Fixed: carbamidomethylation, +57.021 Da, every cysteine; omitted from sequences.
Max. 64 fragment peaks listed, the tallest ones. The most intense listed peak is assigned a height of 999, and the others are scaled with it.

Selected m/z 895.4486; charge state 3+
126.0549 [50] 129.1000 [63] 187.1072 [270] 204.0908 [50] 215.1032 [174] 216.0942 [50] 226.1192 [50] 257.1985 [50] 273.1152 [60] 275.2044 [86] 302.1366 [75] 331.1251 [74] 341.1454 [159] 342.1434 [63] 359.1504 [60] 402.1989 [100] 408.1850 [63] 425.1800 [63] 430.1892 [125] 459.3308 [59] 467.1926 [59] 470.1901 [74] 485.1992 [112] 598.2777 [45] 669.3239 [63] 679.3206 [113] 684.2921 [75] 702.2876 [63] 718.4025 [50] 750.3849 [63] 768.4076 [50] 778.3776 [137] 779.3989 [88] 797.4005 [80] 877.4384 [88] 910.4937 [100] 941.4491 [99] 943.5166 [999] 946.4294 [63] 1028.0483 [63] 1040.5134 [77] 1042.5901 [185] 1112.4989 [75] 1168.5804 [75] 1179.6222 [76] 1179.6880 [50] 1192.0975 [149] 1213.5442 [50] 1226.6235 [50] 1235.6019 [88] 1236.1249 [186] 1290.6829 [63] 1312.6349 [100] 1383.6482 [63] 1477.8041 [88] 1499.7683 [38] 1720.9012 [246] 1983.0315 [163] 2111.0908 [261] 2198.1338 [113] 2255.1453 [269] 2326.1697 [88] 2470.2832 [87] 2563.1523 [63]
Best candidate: DVSGAGSGAYVGGEGIQHVPQGSDLAKK (prob. 99%)
PTMs: none | Chemical formula: C114H182N34O41 | Monoisotopic mass: 2683.3202 Da | Error: +1.4 ppm | Explained intensity: 63% | Cleavages seen: 15 of 27 | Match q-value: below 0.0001
Assignments: 187.1072 a2, 215.1032 b2, 226.1192 internal PQ, 257.1985 y2-H2O, 275.2044 y2, 302.1366 b3, 341.1454 b4-H2O, 359.1504 b4, 402.1989 a5, 430.1892 b5, 459.3308 y4, 485.1992 internal PQGSD, 684.2921 b9-H2O, 718.4025 y7, 910.4937 y18^2, 943.5166 y9, 946.4294 b11-H2O, 1042.5901 y10, 1192.0975 y25^2, 1226.6235 y26-H2O^2, 1235.6019 y26^2, 1290.6829 y12-NH3, 1477.8041 y14, 1720.9012 y17, 1983.0315 y19, 2111.0908 y21, 2198.1338 y22, 2255.1453 y23, 2326.1697 y24

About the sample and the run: The sample under study is from Sus scrofa domesticus. Sample details: material: spermatozoa. For digestion, trypsin was used. MS instrument: TripleTOF 5600.